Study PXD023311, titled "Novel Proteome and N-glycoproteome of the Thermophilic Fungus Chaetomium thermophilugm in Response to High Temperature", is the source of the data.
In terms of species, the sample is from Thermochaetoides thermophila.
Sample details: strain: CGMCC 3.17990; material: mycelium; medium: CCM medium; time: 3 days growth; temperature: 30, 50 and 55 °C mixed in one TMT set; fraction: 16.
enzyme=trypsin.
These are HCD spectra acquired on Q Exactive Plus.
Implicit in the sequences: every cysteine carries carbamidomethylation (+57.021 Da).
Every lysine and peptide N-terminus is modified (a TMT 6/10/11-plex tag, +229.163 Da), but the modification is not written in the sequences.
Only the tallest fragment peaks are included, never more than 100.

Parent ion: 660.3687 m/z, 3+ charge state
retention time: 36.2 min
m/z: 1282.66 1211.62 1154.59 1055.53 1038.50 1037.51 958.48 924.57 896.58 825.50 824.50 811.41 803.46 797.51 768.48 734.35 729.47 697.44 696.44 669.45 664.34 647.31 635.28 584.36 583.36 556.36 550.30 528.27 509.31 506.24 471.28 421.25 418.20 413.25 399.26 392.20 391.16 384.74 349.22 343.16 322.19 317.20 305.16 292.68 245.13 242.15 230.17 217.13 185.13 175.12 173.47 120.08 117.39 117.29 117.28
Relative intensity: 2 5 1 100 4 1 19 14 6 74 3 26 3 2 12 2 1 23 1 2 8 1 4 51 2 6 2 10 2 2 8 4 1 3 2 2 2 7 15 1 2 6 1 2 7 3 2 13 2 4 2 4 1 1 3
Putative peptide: SPGILAGVPFFNEVFR (99%)
Modified residues: only the fixed ones
Chemical formula: C92[13C]4H144N21[15N]O23
Theoretical neutral mass: 1978.0879 Da
Explained intensity: 90%
Cleavages seen: 14 of 15
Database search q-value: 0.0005
Precursor neutral mass: 1978.084 Da
Annotation:
175.12,y1
322.19,y2
421.25,y3
550.30,y4
664.34,y5
811.41,y6
958.48,y7
1055.53,y8
528.27,y8(2+)
1154.59,y9
1211.62,y10
1282.66,y11
317.20,b1
471.28,b3
584.36,b4
697.44,b5
768.48,b6
825.50,b7
924.57,b8
305.16,y2-17
647.31,y5-17
1037.51,y8-18
1038.50,y8-17
556.36,a4
669.45,a5
797.51,a7
896.58,a8
185.13,internal-LA
217.13,internal-PF-28
242.15,internal-LAG
245.13,internal-PF
343.16,internal-NEV
391.16,internal-FNE
392.20,internal-PFF
506.24,internal-PFFN
509.31,internal-PGILAG
635.28,internal-PFFNE
734.35,internal-PFFNEV
120.08,Imm-F
230.17,intact tag